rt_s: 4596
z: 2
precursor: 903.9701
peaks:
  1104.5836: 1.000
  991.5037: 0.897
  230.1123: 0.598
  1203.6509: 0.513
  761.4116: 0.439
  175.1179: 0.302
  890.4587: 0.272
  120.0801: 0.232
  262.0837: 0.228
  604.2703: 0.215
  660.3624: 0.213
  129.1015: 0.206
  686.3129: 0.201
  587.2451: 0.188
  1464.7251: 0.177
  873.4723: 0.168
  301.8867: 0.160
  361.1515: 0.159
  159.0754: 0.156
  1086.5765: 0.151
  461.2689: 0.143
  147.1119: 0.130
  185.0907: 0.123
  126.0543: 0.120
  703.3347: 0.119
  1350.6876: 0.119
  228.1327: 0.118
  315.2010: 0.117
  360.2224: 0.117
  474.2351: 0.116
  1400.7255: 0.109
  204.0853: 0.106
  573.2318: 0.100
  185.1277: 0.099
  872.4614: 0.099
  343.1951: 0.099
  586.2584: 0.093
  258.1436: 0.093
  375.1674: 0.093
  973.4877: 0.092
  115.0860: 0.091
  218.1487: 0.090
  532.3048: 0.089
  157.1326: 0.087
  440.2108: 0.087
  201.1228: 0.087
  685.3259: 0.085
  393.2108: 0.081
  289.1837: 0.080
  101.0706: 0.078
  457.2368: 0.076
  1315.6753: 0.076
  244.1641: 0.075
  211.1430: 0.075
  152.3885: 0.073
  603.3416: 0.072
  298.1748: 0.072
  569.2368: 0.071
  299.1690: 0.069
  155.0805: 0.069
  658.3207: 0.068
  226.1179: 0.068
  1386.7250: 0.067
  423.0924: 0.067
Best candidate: SAALNM[Oxidation]VITETGAATAAAK, probability 0.99
PTMs: oxidation on M6
Chemical formula: C75H131N21O28S
Observed mass: 1805.926 Da
What each peak is:
147.1119 y1
218.1487 y2
289.1837 y3
360.2224 y4
461.2689 y5
532.3048 y6
603.3416 y7
660.3624 y8
761.4116 y9
890.4587 y10
991.5037 y11
1104.5836 y12
1203.6509 y13
1350.6876 y14
1464.7251 y15
159.0754 b2
230.1123 b3
343.1951 b4
457.2368 b5
604.2703 b6
703.3347 b7
129.1015 y1-18
201.1228 y2-17
973.4877 y11-18
1086.5765 y12-18
1400.7255 y15-64
440.2108 b5-17
586.2584 b6-18
587.2451 b6-17
685.3259 b7-18
686.3129 b7-17
315.2010 a4
157.1326 internal-AL-28
185.1277 internal-AL
228.1327 internal-LN
262.0837 internal-NM[Oxidation]
299.1690 internal-ALN
361.1515 internal-NM[Oxidation]V
375.1674 internal-LNM[Oxidation]
474.2351 internal-LNM[Oxidation]V

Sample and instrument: Protease for the digest: trypsin. Which instrument? Q Exactive HF.